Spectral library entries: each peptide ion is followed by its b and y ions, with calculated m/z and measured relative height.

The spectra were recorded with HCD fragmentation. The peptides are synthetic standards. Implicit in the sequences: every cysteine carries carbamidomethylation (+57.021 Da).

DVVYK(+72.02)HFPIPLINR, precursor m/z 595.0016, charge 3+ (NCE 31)
175.119 6 y1
215.103 43 b2
289.162 5 y2
306.695 15 y5^2+
314.171 10 b3
402.246 14 y3
481.243 2 b7^2+
515.330 17 y4
553.827 9 y9^2+
612.383 100 y5
725.467 4 y6
784.951 8 y12^2+
814.409 5 b6
822.520 39 y7
961.478 13 b7
969.588 6 y8
1058.531 3 b8
1106.647 4 y9
1171.615 10 b9
1306.763 2 y10

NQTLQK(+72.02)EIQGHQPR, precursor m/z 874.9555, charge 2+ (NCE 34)
175.119 43 y1
243.109 48 b2
272.172 40 y2
344.156 30 b3
585.299 39 b5
594.311 27 y5
722.369 23 y6
914.458 16 b7
964.496 44 y8
1164.612 49 y9
1292.671 33 y10
1349.681 100 b11
1405.755 27 y11
1506.802 17 y12

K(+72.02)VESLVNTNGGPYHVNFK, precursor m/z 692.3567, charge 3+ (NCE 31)
147.113 52 y1
254.150 2 y4^2+
294.181 31 y2
300.192 100 b2
322.679 16 y5^2+
408.224 38 y3
429.234 42 b3
472.258 26 b8^2+
481.248 24 y8^2+
507.293 31 y4
509.759 13 y9^2+
516.266 17 b4
557.791 6 b10^2+
566.780 6 y10^2+
629.350 30 b5
634.828 28 b12^2+
644.352 60 y5
723.860 26 y13^2+
728.419 11 b6
780.402 5 y14^2+
784.889 5 b14^2+
807.415 15 y6
823.918 12 y15^2+
834.423 11 b15^2+
842.462 2 b7
888.439 24 y16^2+
904.468 34 y7
961.489 28 y8
1018.510 49 y9
1132.553 27 y10
1233.601 27 y11
1347.644 31 y12
1446.712 1 y13

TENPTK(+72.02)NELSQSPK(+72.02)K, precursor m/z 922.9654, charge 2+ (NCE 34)
147.113 66 y1
231.098 100 b2
345.140 71 b3
347.229 20 y2
442.193 50 b4
531.314 100 y4
1403.738 26 y11
1500.790 71 y12

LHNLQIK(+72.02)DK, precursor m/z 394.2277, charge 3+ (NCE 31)
147.113 100 y1
239.642 3 b4^2+
251.150 52 b2
262.140 32 y2
303.672 1 b5^2+
365.193 46 b3
408.745 1 y6^2+
460.272 5 b7^2+
462.256 56 y3
478.277 24 b4
534.296 29 y8^2+
575.340 45 y4
606.336 11 b5
719.420 4 b6

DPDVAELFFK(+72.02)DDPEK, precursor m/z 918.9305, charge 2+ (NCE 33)
147.113 19 y1
213.087 37 b2
328.114 100 b3
373.208 51 y3
427.182 18 b4
498.219 16 b5
603.262 17 y5
627.262 22 b6
803.378 17 y6
861.417 16 y14^2+
950.447 22 y7
1097.515 34 y8
1210.599 14 y9
1339.642 26 y10
1410.679 28 y11

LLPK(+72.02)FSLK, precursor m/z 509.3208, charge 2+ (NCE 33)
147.113 20 y1
227.175 12 b2
260.197 3 y2
347.229 5 y3
396.237 91 y6^2+
494.297 16 y4
694.413 11 y5
791.466 100 y6

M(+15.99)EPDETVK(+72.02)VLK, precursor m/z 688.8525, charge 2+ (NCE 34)
147.113 11 y1
260.197 6 y2
277.085 7 b2
359.265 3 y3
502.287 23 y8^2+
550.814 10 y9^2+
559.381 6 y4
759.497 4 y6
888.540 5 y7
1003.567 100 y8
1100.620 34 y9
1117.508 3 b9